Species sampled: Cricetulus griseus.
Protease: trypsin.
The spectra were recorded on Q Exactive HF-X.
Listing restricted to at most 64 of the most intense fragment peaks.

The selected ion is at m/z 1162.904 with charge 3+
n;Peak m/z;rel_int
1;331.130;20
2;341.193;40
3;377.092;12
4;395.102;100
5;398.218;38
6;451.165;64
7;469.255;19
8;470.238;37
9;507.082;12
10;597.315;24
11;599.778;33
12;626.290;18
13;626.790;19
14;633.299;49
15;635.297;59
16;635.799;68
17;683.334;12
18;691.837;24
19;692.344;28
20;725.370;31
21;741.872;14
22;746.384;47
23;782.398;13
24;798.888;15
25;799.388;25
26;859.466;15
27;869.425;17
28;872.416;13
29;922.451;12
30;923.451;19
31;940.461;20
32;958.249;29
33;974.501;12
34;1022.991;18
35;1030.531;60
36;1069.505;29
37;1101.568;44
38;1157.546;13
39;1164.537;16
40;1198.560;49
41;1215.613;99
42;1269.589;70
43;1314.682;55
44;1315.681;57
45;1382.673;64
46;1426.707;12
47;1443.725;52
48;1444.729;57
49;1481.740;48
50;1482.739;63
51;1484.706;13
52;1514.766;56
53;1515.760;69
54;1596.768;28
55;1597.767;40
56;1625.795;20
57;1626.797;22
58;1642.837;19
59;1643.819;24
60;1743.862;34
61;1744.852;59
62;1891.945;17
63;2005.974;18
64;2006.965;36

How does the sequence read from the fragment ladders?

At charge 3+, a precursor m/z of 1162.904 gives a neutral mass of 3485.690 Da.

y series, read from the C-terminus, beginning at water plus a proton (19.018):
y ion 341.193: +322.175 = an unassigned stretch
y ion 470.238: +129.045 = E
y ion 633.299: +163.061 = Y
y ion 746.384: +113.085 = L/I
y ion 859.466: +113.082 = L/I
y ion 1030.531: +171.065 = a gap consistent with G + N
y ion 1101.568: +71.037 = A
y ion 1215.613: +114.045 = N
y ion 1314.682: +99.069 = V
y ion 1443.725: +129.043 = E
y ion 1514.766: +71.041 = A
y ion 1642.837: +128.071 = Q
y ion 2005.974: +363.137 = an unassigned stretch
Subtracting the last y ion from MH+: 1480.72 = an unassigned stretch

b series read N-terminus first; origin at a proton (1.007):
b ion 398.218: +397.211 = an unassigned stretch
b ion 469.255: +71.037 = A
b ion 597.315: +128.060 = Q
b ion 725.370: +128.055 = Q
b ion 782.398: +57.028 = G
b ion 869.425: +87.027 = S
b ion 940.461: +71.036 = A
b ion 1069.505: +129.044 = E
b ion 1198.560: +129.055 = E
b ion 1269.589: +71.029 = A
b ion 1382.673: +113.084 = L/I
b ion 1481.740: +99.067 = V
b ion 1596.768: +115.028 = perhaps D

Given the precursor mass, the b ion at 1596.768 and the y ion at 1642.837 break bonds that are 248.10 apart: a gap consistent with F + T, or M(+15.99) + T

Result: [397.211]AQQGSAEEALV[115.028][248.10]QAEVNA[171.065]LLYE[322.175], incomplete where a mass is shown. L = Leu or Ile.

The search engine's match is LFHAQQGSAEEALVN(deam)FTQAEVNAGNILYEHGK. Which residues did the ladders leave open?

LFH accounts for the 397.211 gap (calc. 397.211).
N(deam) accounts for the 115.028 gap (calc. 115.027).
FT accounts for the 248.10 gap (calc. 248.116).
GN accounts for the 171.065 gap (calc. 171.064).
HGK accounts for the 322.175 gap (calc. 322.175).
Peptide mass: 3485.685 Da (calculated).

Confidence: 95%
Explained peaks: y3 at 341.193 | b3 at 398.218 | b4 at 469.255 | y4 at 470.238 | b5 at 597.315 | b11++ at 599.778 | b12-H2O++ at 626.290 | b12-NH3++ at 626.790 | y5 at 633.299 | b12++ at 635.297 | b12++ isotope at 635.799 | b13-NH3++ at 683.334 | b13++ at 691.837 | b13++ isotope at 692.344 | b6 at 725.370 | y6 at 746.384 | b7 at 782.398 | b15++ at 798.888 | b15++ isotope at 799.388 | y7 at 859.466 | b8 at 869.425 | b16++ at 872.416 | b9-H2O at 922.451 | b9 at 940.461 | y9 at 1030.531 | b10 at 1069.505 | y10 at 1101.568 | b11 at 1198.560 | y11 at 1215.613 | b12 at 1269.589 | y12 at 1314.682 | y12 isotope at 1315.681 | b13 at 1382.673 | y13-NH3 at 1426.707 | y13 at 1443.725 | y13 isotope at 1444.729 | b14 at 1481.740 | b14 isotope at 1482.739 | y14 at 1514.766 | y14 isotope at 1515.760 | b15 at 1596.768 | b15 isotope at 1597.767 | y15-NH3 at 1625.795 | y15-NH3 isotope at 1626.797 | y15 at 1642.837 | p++ at 1743.862 | y18 at 2005.974 | y18 isotope at 2006.965